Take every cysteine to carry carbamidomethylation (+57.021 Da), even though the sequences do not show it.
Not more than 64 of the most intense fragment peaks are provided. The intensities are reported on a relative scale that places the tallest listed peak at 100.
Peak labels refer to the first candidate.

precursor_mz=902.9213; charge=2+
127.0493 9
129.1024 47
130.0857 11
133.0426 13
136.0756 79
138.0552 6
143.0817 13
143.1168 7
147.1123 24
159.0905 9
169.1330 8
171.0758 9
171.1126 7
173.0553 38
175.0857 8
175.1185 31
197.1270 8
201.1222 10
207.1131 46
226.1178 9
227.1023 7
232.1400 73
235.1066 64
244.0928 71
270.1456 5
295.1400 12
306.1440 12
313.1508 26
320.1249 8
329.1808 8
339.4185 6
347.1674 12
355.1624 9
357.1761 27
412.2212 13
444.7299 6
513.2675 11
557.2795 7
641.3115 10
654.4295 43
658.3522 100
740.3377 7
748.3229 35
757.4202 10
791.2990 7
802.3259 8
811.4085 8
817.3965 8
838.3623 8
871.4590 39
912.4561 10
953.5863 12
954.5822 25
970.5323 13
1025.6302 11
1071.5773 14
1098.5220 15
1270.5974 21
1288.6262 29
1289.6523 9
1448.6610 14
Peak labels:
m/z 175.1185: y1 +R
m/z 232.1400: y2 +G
m/z 347.1674: y3 +D
m/z 658.3522: y6 +PTL
m/z 757.4202: y7 +V
m/z 871.4590: y8 +N
m/z 970.5323: y9 +V
m/z 1071.5773: y10 +T
m/z 1288.6262: y12 +GC
m/z 1448.6610: y13 +C
m/z 173.0553: b1 +[+43.0058]-E
m/z 244.0928: b2 +A
m/z 357.1761: b3 +L
m/z 329.1808: a3
m/z 169.1330: int. VP-28
m/z 197.1270: int. VP
m/z 201.1222: int. TV
m/z 412.2212: int. NVPT
m/z 133.0426: immonium C(cam)
Call: [+43.0058]-EALCGCTVNVPTLDGR [99%]
Formula: C72H121N23O27S2
Calculated monoisotopic mass: 1803.8244 Da
Bond coverage: 12 of 15
Protein's organism: Homo sapiens
Observed mass: 1803.828 Da
Stretches of unproven order: G5-C6, P11-L13

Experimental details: The material is from Homo sapiens. Recorded for this sample: material: lung tissue; clinical group: lung squamous cell carcinoma tumor; method: label-free LC-MS/MS, Q Exactive, basic reversed-phase fractionation; fraction: bRPLC fraction 04. The enzyme used for digestion was trypsin. For these spectra the fragmentation method was HCD.